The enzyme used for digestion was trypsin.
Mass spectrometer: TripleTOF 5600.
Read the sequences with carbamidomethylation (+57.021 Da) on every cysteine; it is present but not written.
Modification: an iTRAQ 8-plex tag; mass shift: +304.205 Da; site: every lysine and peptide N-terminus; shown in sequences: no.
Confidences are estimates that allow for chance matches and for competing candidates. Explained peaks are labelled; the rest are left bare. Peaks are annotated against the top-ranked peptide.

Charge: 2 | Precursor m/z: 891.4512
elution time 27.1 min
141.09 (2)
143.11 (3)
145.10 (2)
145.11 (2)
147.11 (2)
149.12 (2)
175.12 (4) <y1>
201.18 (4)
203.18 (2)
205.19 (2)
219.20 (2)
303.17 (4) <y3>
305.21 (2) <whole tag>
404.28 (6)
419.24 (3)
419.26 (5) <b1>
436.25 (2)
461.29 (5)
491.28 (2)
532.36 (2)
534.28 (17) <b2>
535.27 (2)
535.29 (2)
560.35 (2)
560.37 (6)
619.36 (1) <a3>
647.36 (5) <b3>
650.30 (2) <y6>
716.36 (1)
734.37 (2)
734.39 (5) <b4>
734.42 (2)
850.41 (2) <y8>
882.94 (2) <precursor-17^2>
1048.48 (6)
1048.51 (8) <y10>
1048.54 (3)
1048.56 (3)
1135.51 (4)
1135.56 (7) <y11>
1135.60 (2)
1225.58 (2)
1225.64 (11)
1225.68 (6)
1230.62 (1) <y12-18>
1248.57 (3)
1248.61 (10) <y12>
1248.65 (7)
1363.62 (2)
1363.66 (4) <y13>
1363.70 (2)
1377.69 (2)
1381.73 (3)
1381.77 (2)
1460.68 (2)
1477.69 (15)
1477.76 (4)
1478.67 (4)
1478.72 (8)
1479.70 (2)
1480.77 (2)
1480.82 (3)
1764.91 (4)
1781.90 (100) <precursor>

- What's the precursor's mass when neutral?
  The calculation (m/z − 1.00728) × 2 returns 1780.888 Da.

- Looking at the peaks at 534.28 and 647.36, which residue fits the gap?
  Subtraction gives 113.08, which matches the residue mass of leucine or isoleucine (L/I) (113.08).

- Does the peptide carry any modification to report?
  None to report.

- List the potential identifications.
  1. NDLSPTTVMSEGAR | very high, 99%

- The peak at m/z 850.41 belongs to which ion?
  The peak at m/z 850.41 is assigned to y8, which represents the last 8 residues (TVMSEGAR), charge 1+.

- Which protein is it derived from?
  NAD(P)-binding domain-containing protein (BLVRB, A0ABI8AMX9), residues 101 to 114.

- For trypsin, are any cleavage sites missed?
  None.